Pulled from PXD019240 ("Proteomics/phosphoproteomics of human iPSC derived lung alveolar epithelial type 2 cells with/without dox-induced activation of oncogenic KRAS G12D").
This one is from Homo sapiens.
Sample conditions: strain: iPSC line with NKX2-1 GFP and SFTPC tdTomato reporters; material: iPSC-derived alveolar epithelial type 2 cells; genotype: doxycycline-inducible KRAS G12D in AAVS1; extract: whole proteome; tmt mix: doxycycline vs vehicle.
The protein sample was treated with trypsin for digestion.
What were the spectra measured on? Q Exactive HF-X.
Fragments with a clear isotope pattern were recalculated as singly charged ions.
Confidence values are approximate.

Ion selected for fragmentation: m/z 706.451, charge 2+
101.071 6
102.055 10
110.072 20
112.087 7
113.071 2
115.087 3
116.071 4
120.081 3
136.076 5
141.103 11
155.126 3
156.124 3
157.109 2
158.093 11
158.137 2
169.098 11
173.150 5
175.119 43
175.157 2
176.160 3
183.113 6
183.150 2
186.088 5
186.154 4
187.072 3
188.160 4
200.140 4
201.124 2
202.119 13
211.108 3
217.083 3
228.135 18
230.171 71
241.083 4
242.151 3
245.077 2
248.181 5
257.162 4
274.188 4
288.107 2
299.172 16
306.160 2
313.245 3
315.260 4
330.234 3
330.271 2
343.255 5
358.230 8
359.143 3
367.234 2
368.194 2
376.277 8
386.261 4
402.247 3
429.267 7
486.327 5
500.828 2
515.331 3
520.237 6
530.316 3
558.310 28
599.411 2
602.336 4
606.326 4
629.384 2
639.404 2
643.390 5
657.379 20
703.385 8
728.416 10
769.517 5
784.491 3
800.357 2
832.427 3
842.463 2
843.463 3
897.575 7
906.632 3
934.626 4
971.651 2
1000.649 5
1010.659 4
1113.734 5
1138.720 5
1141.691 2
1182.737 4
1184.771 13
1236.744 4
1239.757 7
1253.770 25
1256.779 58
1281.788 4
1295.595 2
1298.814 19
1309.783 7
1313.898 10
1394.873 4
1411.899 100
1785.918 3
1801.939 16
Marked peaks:
1411.899: precursor
230.171: intact tag
175.119: y1
1298.814: y9
228.135: b2
299.172: b3
1184.771: y8
158.093: y1-NH3
897.575: b6
112.087: imm R-NH3
101.071: imm Q
1113.734: y7
769.517: b5
1000.649: y6
1138.720: b8
643.390: y5
257.162: y2-NH3
1010.659: b7
1281.788: y9-NH3
274.188: y2
200.140: a2
211.108: b2-NH3
402.247: y3
515.331: y4
599.411: LK(+229.16)Q internal
500.828: y6^2
157.109: y1-H2O
ID: INALK(+229.16)QLQVR [very high, 99%]
PTMs: a TMT 6/10/11-plex tag on K5; Source protein: Nucleosome assembly protein 1-like 4 (NAP1L4, Q99733); Taxon: Homo sapiens; Observed mass: 1410.887 Da